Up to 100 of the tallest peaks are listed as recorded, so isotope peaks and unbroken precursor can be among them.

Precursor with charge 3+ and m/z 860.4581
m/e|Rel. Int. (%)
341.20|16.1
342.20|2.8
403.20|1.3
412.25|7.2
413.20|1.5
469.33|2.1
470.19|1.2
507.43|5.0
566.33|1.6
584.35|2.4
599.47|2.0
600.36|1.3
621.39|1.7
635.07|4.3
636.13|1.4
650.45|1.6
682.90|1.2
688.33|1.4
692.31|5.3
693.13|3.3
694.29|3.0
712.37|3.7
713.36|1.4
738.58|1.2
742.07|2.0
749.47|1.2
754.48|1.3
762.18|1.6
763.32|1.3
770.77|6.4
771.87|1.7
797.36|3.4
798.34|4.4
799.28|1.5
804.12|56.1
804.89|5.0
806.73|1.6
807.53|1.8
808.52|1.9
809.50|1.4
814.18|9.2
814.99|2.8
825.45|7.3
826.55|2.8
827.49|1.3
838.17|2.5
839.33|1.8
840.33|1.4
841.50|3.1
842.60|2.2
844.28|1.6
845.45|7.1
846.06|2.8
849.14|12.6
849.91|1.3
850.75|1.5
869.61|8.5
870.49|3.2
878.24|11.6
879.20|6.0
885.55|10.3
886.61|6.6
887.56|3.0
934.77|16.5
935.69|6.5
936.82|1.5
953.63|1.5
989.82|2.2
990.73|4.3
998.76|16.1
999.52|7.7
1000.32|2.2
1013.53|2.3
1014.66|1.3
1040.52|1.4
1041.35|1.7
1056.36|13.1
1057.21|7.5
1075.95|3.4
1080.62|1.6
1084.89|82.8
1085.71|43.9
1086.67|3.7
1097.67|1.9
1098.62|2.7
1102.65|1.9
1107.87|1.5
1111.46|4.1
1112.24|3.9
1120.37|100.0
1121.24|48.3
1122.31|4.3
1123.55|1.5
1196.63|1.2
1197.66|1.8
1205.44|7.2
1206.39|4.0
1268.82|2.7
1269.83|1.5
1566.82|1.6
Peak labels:
y8: 885.55
y9: 1013.53
y9++: 507.43
y12: 1268.82
y12++: 635.07
y16++: 814.18
y17++: 878.24
y18++: 934.77
y19++: 998.76
y20++: 1056.36
y21++: 1084.89
y22++: 1120.37
y23++: 1205.44
y23+++: 804.12
b3: 341.20
b4: 412.25
b5: 469.33
b6: 584.35
b7: 712.37
b8: 825.45
b4 iso1: 413.20
b7 iso1: 713.36
b8 iso1: 826.55
y8 iso1: 886.61
y9 iso1: 1014.66
y12 iso1: 1269.83
Peptide matches:
- GLK[Acetyl]AGDQIQSGVDAAIKPGNTLPMR	strong, 85%
- [Acetyl]-GLKAGDQIQSGVDAAIKPGNTLPMR	very weak, 15%
Same sequence; the site is what is uncertain.
Modifications: acetylation on K3; Molecular formula: C110H187N33O36S; Calculated mass: 2578.3537 Da; Matched intensity: 57%; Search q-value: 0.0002; Observed mass: 2578.352 Da; Residues whose order the peaks leave open: G1-L2, S10-D13, A14-I16, P18-R25

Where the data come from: The digestion used trypsin. The peptide ions were fragmented by CID; the mass spectrometer was LTQ Orbitrap Elite. Low-resolution MS/MS; allow 0.5 m/z on fragment masses.